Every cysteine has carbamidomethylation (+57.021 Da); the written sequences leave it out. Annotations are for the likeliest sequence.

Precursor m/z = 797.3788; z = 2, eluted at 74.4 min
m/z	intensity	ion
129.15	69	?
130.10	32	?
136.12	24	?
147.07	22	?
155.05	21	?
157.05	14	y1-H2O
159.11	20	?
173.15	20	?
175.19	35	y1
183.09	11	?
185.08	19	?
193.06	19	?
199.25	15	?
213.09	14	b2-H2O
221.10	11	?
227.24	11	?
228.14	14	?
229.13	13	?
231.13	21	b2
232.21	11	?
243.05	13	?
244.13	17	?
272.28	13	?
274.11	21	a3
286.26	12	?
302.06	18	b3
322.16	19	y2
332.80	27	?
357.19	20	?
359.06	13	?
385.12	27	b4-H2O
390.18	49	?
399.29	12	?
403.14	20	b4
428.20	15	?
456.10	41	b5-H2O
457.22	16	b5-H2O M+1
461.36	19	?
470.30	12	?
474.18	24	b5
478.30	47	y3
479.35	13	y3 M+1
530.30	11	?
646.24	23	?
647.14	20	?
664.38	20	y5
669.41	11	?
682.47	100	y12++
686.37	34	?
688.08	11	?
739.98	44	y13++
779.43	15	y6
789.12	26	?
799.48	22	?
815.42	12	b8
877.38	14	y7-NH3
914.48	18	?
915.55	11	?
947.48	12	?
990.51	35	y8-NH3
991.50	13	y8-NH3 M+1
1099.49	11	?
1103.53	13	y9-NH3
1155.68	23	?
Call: DDATAILDDADRFR (very high)
Error: -0.0 ppm
Bond coverage: 10 of 13
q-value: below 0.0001
Protein: Aspartate carbamoyltransferase catalytic subunit (pyrB, A0QWS1)
Taxon: Mycolicibacterium smegmatis
Order not fixed by the main ion series: I6-D8, A10-D11

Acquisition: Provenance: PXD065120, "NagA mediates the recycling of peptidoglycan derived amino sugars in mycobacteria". Species of origin: Mycolicibacterium smegmatis. Recorded for this sample: material: whole cells; medium: Middlebrook 7H9; time: mid-exponential phase (OD600 0.8); genotype: nagA deletion mutant. Peptides were produced with trypsin as the protease. What were the spectra measured on? Orbitrap Fusion. Expect fragment mass errors of up to 0.5 m/z.